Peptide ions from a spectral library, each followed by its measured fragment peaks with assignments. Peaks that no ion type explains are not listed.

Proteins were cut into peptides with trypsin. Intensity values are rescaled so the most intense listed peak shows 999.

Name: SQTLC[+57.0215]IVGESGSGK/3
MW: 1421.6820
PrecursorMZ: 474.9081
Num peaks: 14
291.166 229 y(3)+
299.138 456 b(3)-H2O+
300.124 182 b(3)-NH3+
412.216 182 b(4)-H2O+
430.234 141 b(4)+
435.227 999 y(5)+
546.254 149 y(6)-H2O+
564.263 151 y(6)+
590.250 140 b(5)+
603.272 177 y(7)-H2O+
621.274 865 y(7)+
686.310 207 b(6)-NH3+
702.334 130 y(8)-H2O+
720.346 465 y(8)+
Reliability: 0.99